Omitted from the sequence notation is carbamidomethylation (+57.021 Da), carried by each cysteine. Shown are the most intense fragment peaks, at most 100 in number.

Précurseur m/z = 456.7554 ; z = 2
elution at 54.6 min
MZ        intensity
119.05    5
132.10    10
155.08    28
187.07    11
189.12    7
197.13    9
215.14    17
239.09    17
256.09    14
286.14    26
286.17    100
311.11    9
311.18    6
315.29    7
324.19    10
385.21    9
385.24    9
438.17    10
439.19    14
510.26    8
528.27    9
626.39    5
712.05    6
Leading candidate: EIVGEVPGL
ID confidence: 0.99
Mods: none | Monoisotopic mass: 911.4964 Da | Matched intensity: 73% | Species: Mycolicibacterium smegmatis | Neutral mass: 911.496 Da | Order not fixed by the main ion series: E1-E5
Annotation: 286.17 [y3], 155.08 [PG internal], 286.14 [VGE internal], 215.14 [a2], 187.07 [GE internal], 324.19 [b3-H2O], 132.10 [y1], 197.13 [VP internal], 385.24 [y4], 385.21 [VGEV internal], 528.27 [b5], 510.26 [b5-H2O], 189.12 [y2]

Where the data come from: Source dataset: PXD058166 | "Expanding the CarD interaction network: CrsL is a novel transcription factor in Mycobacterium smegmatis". Source organism: Mycolicibacterium smegmatis. Recorded for this sample: material: cells; genotype: ApeB-FLAG; treatment: anhydrotetracycline induction; dose: 10 ng/mL anhydrotetracycline; time: stationary phase (24 h); medium: Middlebrook 7H9 with 0.2% glycerol and 0.05% Tween 80; extract: anti-FLAG immunoprecipitation eluate. The protein sample was treated with trypsin for digestion. Spectra were recorded on Orbitrap Fusion Lumos using HCD fragmentation.